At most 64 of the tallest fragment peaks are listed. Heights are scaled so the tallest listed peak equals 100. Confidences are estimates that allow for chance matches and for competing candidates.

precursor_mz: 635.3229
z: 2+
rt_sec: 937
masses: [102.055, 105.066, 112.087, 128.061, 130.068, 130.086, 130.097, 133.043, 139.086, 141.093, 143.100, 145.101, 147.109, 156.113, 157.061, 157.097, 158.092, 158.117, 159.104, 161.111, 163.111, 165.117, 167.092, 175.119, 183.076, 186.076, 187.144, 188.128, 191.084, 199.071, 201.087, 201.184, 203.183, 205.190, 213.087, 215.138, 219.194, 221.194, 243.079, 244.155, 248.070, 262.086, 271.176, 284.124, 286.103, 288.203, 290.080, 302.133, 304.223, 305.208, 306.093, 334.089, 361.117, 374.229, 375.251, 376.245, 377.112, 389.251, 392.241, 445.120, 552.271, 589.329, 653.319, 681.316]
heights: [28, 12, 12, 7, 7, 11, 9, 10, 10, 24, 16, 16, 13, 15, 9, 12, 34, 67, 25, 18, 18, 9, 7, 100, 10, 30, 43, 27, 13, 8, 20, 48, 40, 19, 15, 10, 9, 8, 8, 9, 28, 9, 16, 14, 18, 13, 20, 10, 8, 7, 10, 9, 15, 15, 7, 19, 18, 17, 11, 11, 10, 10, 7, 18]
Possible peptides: {"[iTRAQ8plex]-SC[Carbamidomethyl]EAETLR": "99%"}
Formula: C44[13C]7H88N15[15N]O19S | Error: -2.0 ppm | Share of listed intensity explained: 30% | Backbone bonds with an ion: 6 of 7 | Source protein: RCR-type E3 ubiquitin transferase (Mycbp2, A0A8I6A2N3) | Position in protein: 4083-4090 | Order not shown by the fragments: A4-E5
Peak identities: {"102.055": "imm(E)", "112.087": "imm(R-NH3)", "133.043": "imm(C(cam))", "158.092": "y1-NH3", "175.119": "y1", "271.176": "y2-NH3", "284.124": "int AET-H2O", "288.203": "y2", "302.133": "int AET", "305.208": "tag ion", "361.117": "int C[Carbamidomethyl]EA", "389.251": "y3", "392.241": "b1", "552.271": "b2", "589.329": "y5", "653.319": "a3", "681.316": "b3"}

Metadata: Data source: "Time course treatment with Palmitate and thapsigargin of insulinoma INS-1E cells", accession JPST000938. Species of origin: Rattus rattus. Sample conditions: material: INS-1E insulinoma cells; strain: INS-1E. The proteins were cleaved with trypsin. Instrument used: LTQ Orbitrap Velos. Fragmentation used: HCD.